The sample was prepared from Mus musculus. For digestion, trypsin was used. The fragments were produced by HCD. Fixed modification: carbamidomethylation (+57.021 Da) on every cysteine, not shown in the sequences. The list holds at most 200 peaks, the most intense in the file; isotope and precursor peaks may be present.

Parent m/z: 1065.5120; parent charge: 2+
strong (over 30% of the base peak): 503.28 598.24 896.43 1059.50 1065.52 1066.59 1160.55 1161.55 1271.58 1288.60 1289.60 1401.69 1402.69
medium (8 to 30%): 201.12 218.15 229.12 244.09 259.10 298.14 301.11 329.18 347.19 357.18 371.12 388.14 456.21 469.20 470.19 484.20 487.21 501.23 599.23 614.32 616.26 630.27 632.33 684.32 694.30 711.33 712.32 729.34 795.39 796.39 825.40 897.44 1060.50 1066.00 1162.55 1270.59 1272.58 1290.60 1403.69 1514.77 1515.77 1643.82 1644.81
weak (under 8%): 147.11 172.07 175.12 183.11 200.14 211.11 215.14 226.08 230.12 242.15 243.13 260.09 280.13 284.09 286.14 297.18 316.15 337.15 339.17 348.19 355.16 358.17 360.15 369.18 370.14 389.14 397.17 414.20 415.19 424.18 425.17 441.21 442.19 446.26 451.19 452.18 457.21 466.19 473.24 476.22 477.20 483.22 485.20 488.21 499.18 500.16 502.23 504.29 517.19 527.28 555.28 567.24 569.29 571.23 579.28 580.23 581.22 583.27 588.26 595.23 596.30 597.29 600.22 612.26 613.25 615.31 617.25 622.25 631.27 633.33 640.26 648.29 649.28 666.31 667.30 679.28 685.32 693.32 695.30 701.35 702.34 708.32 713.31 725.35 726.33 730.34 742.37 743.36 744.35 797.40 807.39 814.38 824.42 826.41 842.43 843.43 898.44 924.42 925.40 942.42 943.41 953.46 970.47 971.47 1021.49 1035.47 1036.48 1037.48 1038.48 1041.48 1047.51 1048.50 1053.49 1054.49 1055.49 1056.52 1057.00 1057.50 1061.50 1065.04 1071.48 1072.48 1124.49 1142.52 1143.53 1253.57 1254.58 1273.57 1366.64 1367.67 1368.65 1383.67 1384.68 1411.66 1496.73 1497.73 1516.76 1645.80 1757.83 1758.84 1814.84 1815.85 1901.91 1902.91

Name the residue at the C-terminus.
Lysine, K.

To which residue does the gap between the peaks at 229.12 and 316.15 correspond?
Observed 87.03, residue mass 87.03, matched to serine (S).

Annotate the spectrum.
147.11 → y1
218.15 → y2
347.19 → y3
446.26 → y4
503.28 → y5
632.33 → y6
795.39 → y7
896.43 → y8
1059.50 → y9
1160.55 → y10
1288.60 → y11
1401.69 → y12
701.35 → y12++
1514.77 → y13
1643.82 → y14
1901.91 → y17
229.12 → b2
316.15 → b3
487.21 → b5
616.26 → b6
729.34 → b7
842.43 → b8
200.14 → y2-H2O
329.18 → y3-H2O
1041.48 → y9-H2O
1142.52 → y10-H2O
1270.59 → y11-H2O
1271.58 → y11-NH3
1383.67 → y12-H2O
1497.73 → y13-NH3
211.11 → b2-H2O
298.14 → b3-H2O
355.16 → b4-H2O
469.20 → b5-H2O
470.19 → b5-NH3
598.24 → b6-H2O
599.23 → b6-NH3
711.33 → b7-H2O
712.32 → b7-NH3
824.42 → b8-H2O
825.40 → b8-NH3
953.46 → b9-NH3
201.12 → a2
588.26 → a6
1056.52 → parent-H2O++
1057.00 → parent-NH3++
1065.52 → parent++
172.07 → internal GN
215.14 → internal EL-CO
226.08 → internal NE-H2O
230.12 → internal QT
242.15 → internal IQ
243.13 → internal EL
244.09 → internal NE
259.10 → internal SGN
286.14 → internal EGV
301.11 → internal GNE
339.17 → internal NEL-H2O
357.18 → internal NEL
358.17 → internal VSGN
388.14 → internal SGNE
414.20 → internal GNEL
348.19 → y3 M+1
504.29 → y5 M+1
633.33 → y6 M+1
730.34 → b7 M+1
796.39 → y7 M+1
797.40 → y7 M+2
826.41 → b8-NH3 M+1
843.43 → b8 M+1
897.44 → y8 M+1
898.44 → y8 M+2
1057.50 → parent-NH3++ M+1
1060.50 → y9 M+1
1061.50 → y9 M+2
1143.53 → y10-H2O M+1
1161.55 → y10 M+1
1162.55 → y10 M+2
1272.58 → y11-NH3 M+1
1289.60 → y11 M+1
1290.60 → y11 M+2
1384.68 → y12-H2O M+1
1402.69 → y12 M+1
1403.69 → y12 M+2
1515.77 → y13 M+1
1516.76 → y13 M+2
1644.81 → y14 M+1
1902.91 → y17 M+1

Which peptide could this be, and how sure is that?
EVSGNELIQTYTYEGVEAK
How sure: 99%

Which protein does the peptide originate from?
Fatty acid-binding protein, intestinal (Fabp2, P55050), residues 108 to 126.

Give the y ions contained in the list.
y1, y2, y3, y4, y5, y6, y7, y8, y9, y10, y11, y12, y13, y14 and y17.

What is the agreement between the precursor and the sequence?
The error is -3.3 ppm relative to the theoretical m/z of 1065.5155.